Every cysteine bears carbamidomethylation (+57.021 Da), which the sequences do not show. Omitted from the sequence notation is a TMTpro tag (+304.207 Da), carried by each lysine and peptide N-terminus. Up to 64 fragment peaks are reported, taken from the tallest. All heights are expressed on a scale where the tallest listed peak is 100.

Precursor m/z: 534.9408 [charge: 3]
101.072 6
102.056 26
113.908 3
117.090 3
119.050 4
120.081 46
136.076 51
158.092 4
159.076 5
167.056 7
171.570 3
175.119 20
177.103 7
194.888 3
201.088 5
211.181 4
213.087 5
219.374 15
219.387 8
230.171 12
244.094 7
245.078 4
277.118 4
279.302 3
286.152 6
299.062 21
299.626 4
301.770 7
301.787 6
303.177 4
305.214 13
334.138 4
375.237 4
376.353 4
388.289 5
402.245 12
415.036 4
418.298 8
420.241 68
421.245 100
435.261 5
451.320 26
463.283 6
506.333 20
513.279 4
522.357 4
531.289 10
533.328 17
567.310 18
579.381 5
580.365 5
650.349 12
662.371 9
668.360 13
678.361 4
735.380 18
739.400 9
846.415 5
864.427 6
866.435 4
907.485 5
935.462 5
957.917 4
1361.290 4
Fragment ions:
  175.119 y1+
  303.177 y2+
  402.245 y3+
  531.289 y4+
  678.361 y5+
  735.380 y6+
  864.427 y7+
  935.462 y8+
  420.241 b1+
  567.310 b2+
  668.360 b3+
  739.400 b4+
  158.092 y1-NH3+
  286.152 y2-NH3+
  513.279 y4-H2O+
  846.415 y7-H2O+
  650.349 b3-H2O+
  334.138 int EGF
  101.072 imm(Q)
  102.056 imm(E)
  120.081 imm(F)
  305.214 cleaved tag
Leading candidate: DFTAEGFEVQR
Reliability: 99%
Elemental formula: C65[13C]7H108N16[15N]2O23; Calculated monoisotopic mass: 1601.8010 Da; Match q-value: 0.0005; Precursor neutral mass: 1601.801 Da; Order not shown by the fragments: none

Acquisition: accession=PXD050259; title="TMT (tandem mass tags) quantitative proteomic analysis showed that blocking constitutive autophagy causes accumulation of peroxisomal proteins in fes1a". Sample origin: Arabidopsis thaliana. Experimental condition: material: seedlings; medium: MS solid medium. Proteins were subjected to digestion with trypsin. MS2 spectra: HCD, acquired on Q Exactive HF.